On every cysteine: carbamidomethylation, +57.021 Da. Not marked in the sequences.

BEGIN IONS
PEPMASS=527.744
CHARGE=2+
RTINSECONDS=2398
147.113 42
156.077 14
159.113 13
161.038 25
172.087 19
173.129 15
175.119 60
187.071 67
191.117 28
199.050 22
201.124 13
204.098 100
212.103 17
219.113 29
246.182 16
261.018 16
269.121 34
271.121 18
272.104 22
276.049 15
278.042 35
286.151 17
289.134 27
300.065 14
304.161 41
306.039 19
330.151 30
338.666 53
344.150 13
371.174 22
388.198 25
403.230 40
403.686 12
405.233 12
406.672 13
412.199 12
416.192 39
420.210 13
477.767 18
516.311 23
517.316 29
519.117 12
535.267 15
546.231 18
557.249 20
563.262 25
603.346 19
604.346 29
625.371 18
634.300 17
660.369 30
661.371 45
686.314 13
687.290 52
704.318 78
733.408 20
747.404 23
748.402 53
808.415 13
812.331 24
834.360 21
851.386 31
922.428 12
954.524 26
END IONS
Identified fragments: 204.098 = y(2); 289.134 = b(2); 557.249 = b(5); 704.318 = b(6); 851.386 = b(7); 922.428 = b(8); 187.071 = y(2)-NH3; 271.121 = b(2)-H2O; 272.104 = b(2)-NH3; 686.314 = b(6)-H2O; 687.290 = b(6)-NH3; 344.150 = b(6)-NH3++; 834.360 = b(7)-NH3; 416.192 = int(PNGF); 563.262 = int(PNGFF); 634.300 = int(PNGFFA)
Leading candidate: CKPNGFFAN - 0.98
Modifications: only the fixed ones; Chemical formula: C47H67N13O13S; Monoisotopic mass: 1053.4702 Da; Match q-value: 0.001; From protein: Serglycin (Srgn, P13609); Protein positions: 38-46; Organism: Mus musculus

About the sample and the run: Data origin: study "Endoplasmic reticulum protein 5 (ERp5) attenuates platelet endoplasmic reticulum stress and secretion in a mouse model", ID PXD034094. Derived from Mus musculus. Cleavage enzyme: trypsin. Acquired on Q Exactive HF with HCD.